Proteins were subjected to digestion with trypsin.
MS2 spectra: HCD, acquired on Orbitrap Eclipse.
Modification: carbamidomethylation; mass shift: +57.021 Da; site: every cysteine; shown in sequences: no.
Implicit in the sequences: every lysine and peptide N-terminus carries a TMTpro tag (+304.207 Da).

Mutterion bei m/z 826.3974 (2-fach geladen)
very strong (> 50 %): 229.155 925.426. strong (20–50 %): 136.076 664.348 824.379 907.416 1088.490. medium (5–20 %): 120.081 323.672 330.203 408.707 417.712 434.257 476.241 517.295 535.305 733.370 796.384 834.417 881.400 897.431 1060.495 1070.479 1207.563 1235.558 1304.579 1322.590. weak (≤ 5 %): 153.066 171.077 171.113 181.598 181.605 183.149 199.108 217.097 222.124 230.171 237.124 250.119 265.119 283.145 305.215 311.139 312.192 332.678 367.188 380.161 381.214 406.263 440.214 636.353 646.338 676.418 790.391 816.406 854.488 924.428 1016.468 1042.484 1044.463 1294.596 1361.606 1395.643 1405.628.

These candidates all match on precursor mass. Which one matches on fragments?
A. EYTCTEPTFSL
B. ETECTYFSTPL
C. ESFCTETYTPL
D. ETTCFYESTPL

Choose B, ETECTYFSTPL. Matches (b and y ions) = 2 for A, 10 for B, 4 for C and 8 for D.

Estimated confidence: 0.99
Interpreted peaks:
ion	m/z
y2	229.155
b5	925.426
immonium Y	136.076
b5-H2O	907.416
b3	664.348
b6	1088.490
b4	824.379
b1	434.257
a6	1060.495
immonium F	120.081
b2	535.305
b7	1235.558
a5	897.431
b6-H2O	1070.479
b8-H2O	1304.579
a4	796.384
a7	1207.563
b8	1322.590
b2-H2O	517.295
y3	330.203
a3	636.353
b9-H2O	1405.628
internal TY-CO	237.124
a1	406.263
internal YF-CO	283.145
b3-H2O	646.338
intact tag	305.215
internal TP	199.108
internal TP-CO	171.113
a8	1294.596
internal TY	265.119
y3-H2O	312.192
internal YF	311.139